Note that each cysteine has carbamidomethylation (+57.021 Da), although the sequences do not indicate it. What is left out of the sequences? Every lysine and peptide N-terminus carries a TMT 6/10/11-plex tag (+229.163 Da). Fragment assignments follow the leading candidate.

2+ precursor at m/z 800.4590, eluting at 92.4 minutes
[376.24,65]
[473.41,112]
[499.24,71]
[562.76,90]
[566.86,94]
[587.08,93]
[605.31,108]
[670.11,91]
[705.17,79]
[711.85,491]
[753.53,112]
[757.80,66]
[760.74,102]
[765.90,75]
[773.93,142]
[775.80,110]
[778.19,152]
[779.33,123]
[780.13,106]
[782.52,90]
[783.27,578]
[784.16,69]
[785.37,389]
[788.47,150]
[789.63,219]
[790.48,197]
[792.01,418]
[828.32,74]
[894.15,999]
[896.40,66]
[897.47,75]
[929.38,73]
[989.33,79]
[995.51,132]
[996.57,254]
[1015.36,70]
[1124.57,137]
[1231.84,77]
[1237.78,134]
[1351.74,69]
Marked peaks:
b3: 499.24
y6-H2O: 587.08
y6: 605.31
b7: 783.27
b7+i: 784.16
b8: 896.40
b9: 995.51
Ranking:
#1 VAVIGGGLVGALNAC 50%
#2 anything else 50%
Neutral mass: 1598.903 Da

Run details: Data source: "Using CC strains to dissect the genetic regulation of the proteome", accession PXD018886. Taxon: Mus musculus. Protease used: trypsin. Note that the data were acquired on Orbitrap Fusion Lumos with CID fragmentation. Fragment m/z values are accurate only to about 0.5.